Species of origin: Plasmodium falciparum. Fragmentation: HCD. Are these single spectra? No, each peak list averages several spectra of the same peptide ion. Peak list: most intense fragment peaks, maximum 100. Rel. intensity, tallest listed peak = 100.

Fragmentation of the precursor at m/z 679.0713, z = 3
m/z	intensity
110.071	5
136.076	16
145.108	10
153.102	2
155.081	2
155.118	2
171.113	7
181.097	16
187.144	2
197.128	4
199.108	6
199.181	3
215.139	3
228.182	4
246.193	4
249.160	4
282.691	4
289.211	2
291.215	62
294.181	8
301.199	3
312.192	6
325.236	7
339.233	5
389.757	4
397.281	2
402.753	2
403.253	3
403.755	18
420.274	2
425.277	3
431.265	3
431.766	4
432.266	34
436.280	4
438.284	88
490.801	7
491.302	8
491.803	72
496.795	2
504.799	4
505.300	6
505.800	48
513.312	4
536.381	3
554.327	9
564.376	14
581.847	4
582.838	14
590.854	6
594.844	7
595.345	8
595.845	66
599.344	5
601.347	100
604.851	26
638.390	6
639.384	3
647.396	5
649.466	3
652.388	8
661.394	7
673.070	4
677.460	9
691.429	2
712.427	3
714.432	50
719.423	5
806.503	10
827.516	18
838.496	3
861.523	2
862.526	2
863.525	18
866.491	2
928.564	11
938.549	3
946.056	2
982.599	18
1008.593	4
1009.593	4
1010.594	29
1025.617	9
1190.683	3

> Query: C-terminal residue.
Lysine, i.e. K.

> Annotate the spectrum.
291.215 y1
438.284 y2
601.347 y3
714.432 y4
827.516 y5
928.564 y6
1025.617 y7
513.312 y7²⁺
564.376 b2
282.691 b2²⁺
677.460 b3
339.233 b3²⁺
806.503 b4
403.755 b4²⁺
863.525 b5
432.266 b5²⁺
1010.594 b6
505.800 b6²⁺
554.327 b7²⁺
604.851 b8²⁺
661.394 b9²⁺
420.274 y2-H2O
1008.593 y7-NH3
504.799 y7-NH3²⁺
496.795 b6-H2O²⁺
1190.683 b8-H2O
595.845 b8-H2O²⁺
652.388 b9-H2O²⁺
536.381 a2
649.466 a3
982.599 a6
673.070 prec-H2O³⁺
171.113 PT-CO internal
181.097 PT-H2O internal
187.144 TL-CO internal
197.128 TL-H2O internal
199.108 PT internal
215.139 TL internal
294.181 PTL-H2O internal
312.192 PTL internal
425.277 PTLL internal
136.076 Imm-Y
145.108 tag ion
1009.593 y7-NH3 iso1

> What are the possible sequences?
1) [+144.1021]-FK[+144.1021]IEGFPTLLYFK[+144.1021] - firm, 99%

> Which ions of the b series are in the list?
b2, b3, b4, b5, b6, b7, b8 and b9.

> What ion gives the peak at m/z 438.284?
m/z 438.284 is identified as y2, representing the last 2 residues (FK), charge 1+.

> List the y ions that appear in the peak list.
y1, y2, y3, y4, y5, y6 and y7.